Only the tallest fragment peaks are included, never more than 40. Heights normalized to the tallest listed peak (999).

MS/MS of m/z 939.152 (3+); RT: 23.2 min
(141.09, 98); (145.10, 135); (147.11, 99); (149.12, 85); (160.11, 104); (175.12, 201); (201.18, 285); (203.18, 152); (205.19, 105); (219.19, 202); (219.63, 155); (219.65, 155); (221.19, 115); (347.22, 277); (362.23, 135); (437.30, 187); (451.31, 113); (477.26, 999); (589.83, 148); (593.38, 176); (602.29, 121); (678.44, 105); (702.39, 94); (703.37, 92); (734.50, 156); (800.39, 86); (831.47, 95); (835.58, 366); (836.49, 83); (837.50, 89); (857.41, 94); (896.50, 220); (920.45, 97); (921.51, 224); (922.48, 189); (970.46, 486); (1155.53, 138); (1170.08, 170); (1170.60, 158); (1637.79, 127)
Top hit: [iTRAQ8plex]-GDPGK[iTRAQ8plex]DGSAGPIGQP[Oxidation]GPTGPSGER (confidence 0.40)
Neutral mass: 2814.434 Da
Fragment assignments: b2 (477.26), y10 (970.46), y1 (175.12), y22^2+ (1170.08), b6^2+ (589.83), y12 (1155.53), b1 (362.23), y18 (1637.79), y6 (602.29), y9 (857.41), y8 (800.39)

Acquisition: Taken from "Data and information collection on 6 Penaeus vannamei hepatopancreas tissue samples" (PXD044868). Material from Penaeus vannamei was analysed. Sample details: material: hepatopancreas; treatment: white spot syndrome virus infection; time: 12 h post infection. Protease for the digest: trypsin. Measured on Q Exactive HF.